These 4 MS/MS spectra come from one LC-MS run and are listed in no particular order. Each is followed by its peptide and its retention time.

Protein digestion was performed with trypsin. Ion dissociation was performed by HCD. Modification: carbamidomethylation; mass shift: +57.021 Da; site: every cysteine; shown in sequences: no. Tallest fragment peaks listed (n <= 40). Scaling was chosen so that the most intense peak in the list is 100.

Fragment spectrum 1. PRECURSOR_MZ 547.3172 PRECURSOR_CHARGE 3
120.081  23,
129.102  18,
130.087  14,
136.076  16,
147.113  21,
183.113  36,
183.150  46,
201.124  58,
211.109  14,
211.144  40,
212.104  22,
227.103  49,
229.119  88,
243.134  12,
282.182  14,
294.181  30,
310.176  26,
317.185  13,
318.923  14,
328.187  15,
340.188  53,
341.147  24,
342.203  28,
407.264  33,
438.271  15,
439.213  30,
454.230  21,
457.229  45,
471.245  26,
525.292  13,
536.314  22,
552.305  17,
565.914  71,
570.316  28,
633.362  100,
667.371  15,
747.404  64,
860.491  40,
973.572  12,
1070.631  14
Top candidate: EVVELPLINPELFK
Certainty: secure, 99%
Fragment ions: 633.362 = y5; 229.119 = b2; 747.404 = y6; 201.124 = a2; 340.188 = int ELP; 227.103 = int PE; 183.150 = int LP-CO; 457.229 = b4; 860.491 = y7; 211.144 = int LP; 407.264 = y3; 294.181 = y2; 439.213 = b4-H2O; 342.203 = int VEL; 570.316 = b5; 310.176 = b3-H2O; 341.147 = int NPE; 120.081 = F immonium; 536.314 = y4; 212.104 = int NP; 454.230 = int INPE; 147.113 = y1; 129.102 = y1-H2O; 552.305 = b5-H2O; 328.187 = b3; 667.371 = b6; 438.271 = int PLIN; 1070.631 = y9; 130.087 = y1-NH3; 211.109 = b2-H2O; 317.185 = y5²⁺; 973.572 = y8; 243.134 = int EL
Retention time: 78.7 min

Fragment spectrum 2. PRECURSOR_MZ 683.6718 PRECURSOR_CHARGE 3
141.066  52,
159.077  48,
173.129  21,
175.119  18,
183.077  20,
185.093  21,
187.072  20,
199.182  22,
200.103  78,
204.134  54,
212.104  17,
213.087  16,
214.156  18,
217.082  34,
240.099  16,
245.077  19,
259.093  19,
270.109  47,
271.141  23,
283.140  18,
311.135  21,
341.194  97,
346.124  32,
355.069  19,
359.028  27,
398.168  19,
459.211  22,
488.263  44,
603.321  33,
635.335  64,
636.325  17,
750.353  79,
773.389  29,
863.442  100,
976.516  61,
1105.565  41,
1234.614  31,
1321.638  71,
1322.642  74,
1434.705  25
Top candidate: GTEGAAQLSEEILDFFHGK
Certainty: secure, 99%
Fragment ions: 863.442 = y7; 341.194 = y3; 750.353 = y6; 200.103 = int AQ; 1322.642 = y11 M+1; 1321.638 = y11; 635.335 = y5; 976.516 = y8; 204.134 = y2; 141.066 = b2-H2O; 159.077 = b2; 270.109 = b3-H2O; 488.263 = y4; 1105.565 = y9; 217.082 = int SE; 346.124 = int SEE; 1234.614 = y10; 773.389 = y13-NH3²⁺; 1434.705 = y12; 271.141 = int AAQ; 459.211 = int LSEE; 187.072 = int EG; 398.168 = b5-H2O; 259.093 = int EE
Retention time: 85.2 min

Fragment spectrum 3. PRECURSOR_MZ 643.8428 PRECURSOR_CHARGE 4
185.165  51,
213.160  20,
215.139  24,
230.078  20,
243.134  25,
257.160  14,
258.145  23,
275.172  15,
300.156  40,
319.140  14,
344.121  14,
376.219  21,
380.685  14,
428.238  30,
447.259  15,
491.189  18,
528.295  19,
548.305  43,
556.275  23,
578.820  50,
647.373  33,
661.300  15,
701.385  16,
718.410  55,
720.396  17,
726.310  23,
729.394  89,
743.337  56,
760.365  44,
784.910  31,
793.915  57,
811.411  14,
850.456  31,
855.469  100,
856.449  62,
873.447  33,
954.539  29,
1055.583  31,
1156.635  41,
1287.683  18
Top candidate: VINDNFGIIEGLMTTVHAVTATQK
Certainty: secure, 99%
Fragment ions: 855.469 = y8; 729.394 = y14²⁺; 793.915 = y15²⁺; 743.337 = b7-NH3; 718.410 = y7; 185.165 = a2; 578.820 = y11²⁺; 760.365 = b7; 548.305 = y5; 1156.635 = y11; 300.156 = int IEG; 873.447 = b8; 647.373 = y6; 1055.583 = y10; 784.910 = y15-H2O²⁺; 850.456 = y16²⁺; 428.238 = y8²⁺; 954.539 = y9; 243.134 = int IE; 215.139 = int IE-CO; 556.275 = b5; 258.145 = y2-NH3; 376.219 = y3; 230.078 = int ND; 213.160 = b2; 528.295 = y10²⁺; 491.189 = int NDNF; 1287.683 = y12; 701.385 = y7-NH3; 275.172 = y2; 447.259 = y4; 257.160 = y2-H2O; 344.121 = int NDN; 319.140 = int NFG
Retention time: 90.7 min

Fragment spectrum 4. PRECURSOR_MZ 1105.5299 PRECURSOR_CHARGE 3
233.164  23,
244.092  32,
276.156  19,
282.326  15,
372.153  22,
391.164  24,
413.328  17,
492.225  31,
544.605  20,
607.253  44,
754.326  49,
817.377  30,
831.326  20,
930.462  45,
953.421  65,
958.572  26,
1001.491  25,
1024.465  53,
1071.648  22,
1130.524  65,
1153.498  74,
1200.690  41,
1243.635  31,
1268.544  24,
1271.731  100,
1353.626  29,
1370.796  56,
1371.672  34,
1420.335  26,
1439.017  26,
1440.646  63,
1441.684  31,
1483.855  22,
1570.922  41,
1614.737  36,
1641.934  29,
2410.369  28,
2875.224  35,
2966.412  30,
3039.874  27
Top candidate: FLEDPSQLAEIQQDFLSSLEAAQFDTDEK
Certainty: secure, 99%
Fragment ions: 1153.498 = y10; 1130.524 = b10; 953.421 = y8; 1440.646 = y13; 1024.465 = y9; 754.326 = y6; 930.462 = b8; 607.253 = y5; 1614.737 = b14; 1371.672 = b12; 244.092 = int QD; 492.225 = y4; 1243.635 = b11; 817.377 = b7; 1353.626 = y12; 1001.491 = b9; 391.164 = int QDF; 233.164 = a2; 372.153 = int QQD; 276.156 = y2
Retention time: 99.2 min